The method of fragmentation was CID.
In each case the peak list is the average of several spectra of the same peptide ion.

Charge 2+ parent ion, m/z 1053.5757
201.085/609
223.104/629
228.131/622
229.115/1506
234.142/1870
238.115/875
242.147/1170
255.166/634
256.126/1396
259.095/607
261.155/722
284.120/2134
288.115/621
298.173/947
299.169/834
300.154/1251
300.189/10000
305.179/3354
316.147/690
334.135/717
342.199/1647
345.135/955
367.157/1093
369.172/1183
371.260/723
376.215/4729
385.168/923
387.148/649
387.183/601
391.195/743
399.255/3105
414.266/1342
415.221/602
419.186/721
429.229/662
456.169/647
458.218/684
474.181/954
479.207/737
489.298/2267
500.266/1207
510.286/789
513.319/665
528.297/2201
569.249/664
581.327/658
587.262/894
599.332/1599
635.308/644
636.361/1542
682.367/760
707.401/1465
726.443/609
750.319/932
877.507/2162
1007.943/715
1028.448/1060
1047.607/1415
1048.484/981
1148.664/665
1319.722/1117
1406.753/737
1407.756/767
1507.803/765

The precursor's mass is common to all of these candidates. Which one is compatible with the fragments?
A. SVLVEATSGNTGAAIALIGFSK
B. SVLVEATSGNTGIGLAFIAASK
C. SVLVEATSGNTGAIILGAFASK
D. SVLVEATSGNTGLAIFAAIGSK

B
Looking at matched b and y ions, we get 10 for A, 16 for B, 11 for C and 11 for D.

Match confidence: firm
Ion assignments:
ion	m/z
int(EA)	201.085
int(GIG)	228.131
int(VE)	229.115
y(2)	234.142
int(GLA)	242.147
int(FI)	261.155
int(VEA)	300.154
b(3)	300.189
y(3)	305.179
int(LVE)	342.199
a(4)	371.260
y(4)	376.215
b(4)	399.255
y(5)	489.298
b(5)-H2O	510.286
b(5)	528.297
b(6)-H2O	581.327
b(6)	599.332
y(6)	636.361
b(7)-H2O	682.367
y(7)	707.401
y(9)	877.507
y(11)	1047.607
y(12)	1148.664
y(14)	1319.722
y(15)	1406.753
y(15) isotope	1407.756
y(16)	1507.803